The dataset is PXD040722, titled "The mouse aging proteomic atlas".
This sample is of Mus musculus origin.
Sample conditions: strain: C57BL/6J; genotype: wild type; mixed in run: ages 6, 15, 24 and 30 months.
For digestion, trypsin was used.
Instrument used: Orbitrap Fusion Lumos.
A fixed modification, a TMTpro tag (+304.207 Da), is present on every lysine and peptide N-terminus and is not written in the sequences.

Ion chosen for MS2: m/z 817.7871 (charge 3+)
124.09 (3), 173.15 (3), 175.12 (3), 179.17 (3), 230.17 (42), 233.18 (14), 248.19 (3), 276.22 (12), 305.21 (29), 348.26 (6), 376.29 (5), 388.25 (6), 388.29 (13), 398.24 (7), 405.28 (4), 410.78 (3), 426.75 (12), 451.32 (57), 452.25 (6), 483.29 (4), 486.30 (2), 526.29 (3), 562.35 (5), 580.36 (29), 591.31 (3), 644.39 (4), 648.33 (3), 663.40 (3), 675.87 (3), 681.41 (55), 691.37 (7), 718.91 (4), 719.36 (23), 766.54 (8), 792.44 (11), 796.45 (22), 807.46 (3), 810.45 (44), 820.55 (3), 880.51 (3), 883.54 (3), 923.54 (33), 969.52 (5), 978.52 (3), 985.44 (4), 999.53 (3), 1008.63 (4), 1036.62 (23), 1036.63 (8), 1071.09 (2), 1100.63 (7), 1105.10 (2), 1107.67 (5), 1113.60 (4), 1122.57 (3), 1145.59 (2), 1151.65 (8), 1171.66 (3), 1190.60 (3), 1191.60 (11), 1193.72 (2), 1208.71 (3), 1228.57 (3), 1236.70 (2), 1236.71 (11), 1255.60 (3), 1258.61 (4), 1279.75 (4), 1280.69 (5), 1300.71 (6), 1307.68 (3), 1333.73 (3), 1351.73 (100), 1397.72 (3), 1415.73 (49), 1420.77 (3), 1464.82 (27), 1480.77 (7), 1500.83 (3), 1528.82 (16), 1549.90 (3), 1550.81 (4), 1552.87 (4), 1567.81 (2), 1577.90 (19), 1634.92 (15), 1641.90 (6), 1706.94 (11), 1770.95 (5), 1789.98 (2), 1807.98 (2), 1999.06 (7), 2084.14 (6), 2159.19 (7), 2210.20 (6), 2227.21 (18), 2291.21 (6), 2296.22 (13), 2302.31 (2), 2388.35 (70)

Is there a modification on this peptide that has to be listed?
Modified: yes (oxidation on M1).

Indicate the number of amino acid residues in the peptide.
13 residues.

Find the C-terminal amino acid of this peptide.
The residue is lysine (K).

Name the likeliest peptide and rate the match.
M(ox)KSEAEDILETEK (0.99)

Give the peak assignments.
* 305.21 = tag ion
* 451.32 = y_1
* 452.25 = b_1
* 486.30 = b_3++
* 562.35 = y_2-H2O
* 580.36 = y_2
* 663.40 = y_3-H2O
* 681.41 = y_3
* 792.44 = y_4-H2O
* 796.45 = prec-CH4SO+++
* 810.45 = y_4
* 820.55 = b_2-CH4SO
* 923.54 = y_5
* 1036.62 = y_6
* 1036.63 = b_4-CH4SO
* 1100.63 = b_4
* 1107.67 = b_5-CH4SO
* 1151.65 = y_7
* 1171.66 = b_5
* 1236.71 = b_6-CH4SO
* 1280.69 = y_8
* 1300.71 = b_6
* 1333.73 = y_9-H2O
* 1351.73 = y_9
* 1397.72 = b_7-H2O
* 1415.73 = b_7
* 1464.82 = b_8-CH4SO
* 1480.77 = y_10
* 1500.83 = a_8
* 1528.82 = b_8
* 1567.81 = y_11
* 1577.90 = b_9-CH4SO
* 1641.90 = b_9
* 1706.94 = b_10-CH4SO
* 1770.95 = b_10
* 1807.98 = b_11-CH4SO